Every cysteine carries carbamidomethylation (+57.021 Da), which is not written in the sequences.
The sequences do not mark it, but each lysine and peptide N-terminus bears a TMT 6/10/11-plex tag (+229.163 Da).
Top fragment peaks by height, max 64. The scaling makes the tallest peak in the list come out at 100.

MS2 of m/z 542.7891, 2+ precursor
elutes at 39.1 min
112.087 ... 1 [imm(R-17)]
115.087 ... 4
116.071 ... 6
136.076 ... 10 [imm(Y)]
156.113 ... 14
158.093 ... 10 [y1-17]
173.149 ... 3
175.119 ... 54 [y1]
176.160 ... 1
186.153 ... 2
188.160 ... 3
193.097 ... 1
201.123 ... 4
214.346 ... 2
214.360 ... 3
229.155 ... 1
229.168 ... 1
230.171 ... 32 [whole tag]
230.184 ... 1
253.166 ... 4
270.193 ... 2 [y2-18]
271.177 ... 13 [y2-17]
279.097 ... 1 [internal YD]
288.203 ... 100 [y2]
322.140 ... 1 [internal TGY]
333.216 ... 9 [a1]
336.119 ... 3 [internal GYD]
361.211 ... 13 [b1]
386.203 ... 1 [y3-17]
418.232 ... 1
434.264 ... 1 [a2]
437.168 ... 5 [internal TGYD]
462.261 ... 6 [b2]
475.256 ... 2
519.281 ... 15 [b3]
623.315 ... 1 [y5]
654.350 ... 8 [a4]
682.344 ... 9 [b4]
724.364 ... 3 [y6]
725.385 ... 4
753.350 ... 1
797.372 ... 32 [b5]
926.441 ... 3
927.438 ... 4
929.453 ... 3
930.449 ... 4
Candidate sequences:
- MTGYDIR (99%)
Elemental formula: C44[13C]4H78N11[15N]O14S | Theoretical neutral mass: 1083.5586 Da | Precursor mass error: +4.7 ppm | Matched intensity: 82% | Backbone bonds with an ion: 6 of 6 | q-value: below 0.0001 | Source protein: Nebulin (Neb, A0A571BF58) | Position in protein: 4463-4469 | Species: Mus musculus | Observed mass: 1083.564 Da | Stretches of unproven order: none

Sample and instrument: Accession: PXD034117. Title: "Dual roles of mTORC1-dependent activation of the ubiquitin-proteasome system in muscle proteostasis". Material from Mus musculus was analysed. Proteomics of mouse muscle with chronic mTORC1 stimulation through muscle-specific Tsc1 deletion, with or without PKB/Akt stimulation, compared with controls. The study tests how mTORC1 drives ubiquitin-proteasome system stimulation and muscle atrophy. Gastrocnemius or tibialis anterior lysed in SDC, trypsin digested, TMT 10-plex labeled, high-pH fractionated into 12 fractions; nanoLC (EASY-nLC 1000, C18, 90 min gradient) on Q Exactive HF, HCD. Sample details: material: skeletal muscle. Digestion was done with trypsin. The data come from Q Exactive HF.